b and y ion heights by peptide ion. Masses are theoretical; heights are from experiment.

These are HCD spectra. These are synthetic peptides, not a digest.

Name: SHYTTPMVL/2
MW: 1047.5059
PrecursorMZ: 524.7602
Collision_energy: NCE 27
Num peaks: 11
132.102 32 y1
225.098 8 b2
231.170 24 y2
344.158 24 b6²⁺
388.162 9 b3
409.679 4 b7²⁺
489.209 6 b4
590.257 40 b5
687.310 5 b6
818.350 100 b7
917.419 18 b8

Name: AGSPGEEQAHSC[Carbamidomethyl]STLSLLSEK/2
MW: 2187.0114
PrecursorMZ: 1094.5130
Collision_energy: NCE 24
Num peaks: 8
363.187 20 y3
476.271 20 y4
676.388 20 y6
964.412 40 b10
986.968 100 y18²⁺
1030.484 20 y19²⁺
1224.614 20 y11
1361.673 40 y12

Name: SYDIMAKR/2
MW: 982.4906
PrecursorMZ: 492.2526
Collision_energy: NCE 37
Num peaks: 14
175.119 39 y1
251.103 29 b2
253.149 2 y4²⁺
303.214 6 y2
309.691 4 y5²⁺
366.130 40 b3
367.205 4 y6²⁺
374.251 27 y3
448.737 3 y7²⁺
479.214 1 b4
505.292 68 y4
618.376 53 y5
733.403 100 y6
896.466 3 y7